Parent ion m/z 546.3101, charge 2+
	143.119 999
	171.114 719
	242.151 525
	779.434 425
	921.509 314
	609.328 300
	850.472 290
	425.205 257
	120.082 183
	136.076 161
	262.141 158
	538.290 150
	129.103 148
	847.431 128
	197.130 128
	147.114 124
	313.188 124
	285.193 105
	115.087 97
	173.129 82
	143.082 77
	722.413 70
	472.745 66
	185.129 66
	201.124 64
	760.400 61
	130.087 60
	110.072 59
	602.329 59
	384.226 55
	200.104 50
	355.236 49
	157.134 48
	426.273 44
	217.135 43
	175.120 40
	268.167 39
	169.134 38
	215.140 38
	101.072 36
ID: GLAAGIALYDK (0.99)
Modifications: none | Error: +3.1 ppm | Explained intensity: 82% | Source protein: Tetratricopeptide repeat protein 22 (TTC22, Q5TAA0) | Protein's organism: Homo sapiens | Residues the ladder does not order: G1-L2
What each peak is: {"115.087": "AA-CO internal", "129.103": "y1-H2O", "130.087": "y1-NH3", "136.076": "imm. Y", "143.082": "AA internal", "143.119": "a2", "147.114": "y1", "157.134": "LA-CO internal", "171.114": "b2", "185.129": "LA internal", "200.104": "AAG internal", "242.151": "b3", "262.141": "y2", "285.193": "a4", "313.188": "b4", "355.236": "GIAL internal", "425.205": "y3", "538.290": "y4", "609.328": "y5", "722.413": "y6", "779.434": "y7", "850.472": "y8", "921.509": "y9"}

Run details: The specimen is from Homo sapiens. Swab saliva lysed in SDC buffer, digested with trypsin/LysC, cleaned on SDB-RPS StageTips; optional basic reversed-phase fractionation into 8 fractions; 100-min gradient, EASY-nLC 1000, Q Exactive HF. The sample: material: saliva; clinical group: healthy. Protease: trypsin. The method of fragmentation was HCD.